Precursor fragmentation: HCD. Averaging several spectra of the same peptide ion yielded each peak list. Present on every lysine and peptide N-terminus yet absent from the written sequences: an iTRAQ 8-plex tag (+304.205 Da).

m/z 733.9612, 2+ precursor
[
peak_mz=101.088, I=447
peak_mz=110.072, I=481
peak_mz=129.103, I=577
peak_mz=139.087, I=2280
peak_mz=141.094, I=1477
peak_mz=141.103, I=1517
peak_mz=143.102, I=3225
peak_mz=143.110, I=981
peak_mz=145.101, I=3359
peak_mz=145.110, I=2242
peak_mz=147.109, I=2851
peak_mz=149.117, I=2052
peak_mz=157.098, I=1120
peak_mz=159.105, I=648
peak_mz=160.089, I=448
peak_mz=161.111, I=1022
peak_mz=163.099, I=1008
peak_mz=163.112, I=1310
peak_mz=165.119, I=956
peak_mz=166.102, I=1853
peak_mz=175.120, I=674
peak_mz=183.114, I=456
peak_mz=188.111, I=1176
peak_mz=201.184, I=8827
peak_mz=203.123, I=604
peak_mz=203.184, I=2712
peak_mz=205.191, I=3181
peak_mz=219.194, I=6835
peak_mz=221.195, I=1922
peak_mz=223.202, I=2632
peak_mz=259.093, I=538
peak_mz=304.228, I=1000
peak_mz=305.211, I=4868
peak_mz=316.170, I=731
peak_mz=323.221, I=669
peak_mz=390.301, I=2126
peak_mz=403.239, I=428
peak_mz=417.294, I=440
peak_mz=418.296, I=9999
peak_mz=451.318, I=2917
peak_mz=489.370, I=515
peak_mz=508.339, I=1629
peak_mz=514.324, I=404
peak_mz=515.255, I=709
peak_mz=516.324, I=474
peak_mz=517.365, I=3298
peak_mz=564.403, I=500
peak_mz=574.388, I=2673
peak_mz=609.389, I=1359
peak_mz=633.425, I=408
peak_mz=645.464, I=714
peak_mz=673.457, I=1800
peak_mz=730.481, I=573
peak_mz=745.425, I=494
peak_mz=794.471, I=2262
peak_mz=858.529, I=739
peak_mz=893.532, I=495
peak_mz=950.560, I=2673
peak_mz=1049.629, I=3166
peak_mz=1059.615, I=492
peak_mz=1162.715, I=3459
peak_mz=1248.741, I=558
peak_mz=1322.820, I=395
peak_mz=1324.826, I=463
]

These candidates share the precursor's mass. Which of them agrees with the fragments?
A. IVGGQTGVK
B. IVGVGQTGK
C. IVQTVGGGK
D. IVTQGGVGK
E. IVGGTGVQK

B = IVGVGQTGK. Matching b and y ions: 7 for A, 13 for B, 6 for C, 6 for D and 7 for E.

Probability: 99%
Interpreted peaks:
intact tag: 305.211
a1+: 390.301
b1+: 418.296
y1+: 451.318
a2+: 489.370
y2+: 508.339
b2+: 517.365
b3+: 574.388
y3+: 609.389
a4+: 645.464
b4+: 673.457
b5+: 730.481
y5+: 794.471
b6+: 858.529
y6+: 893.532
y7+: 950.560
y8+: 1049.629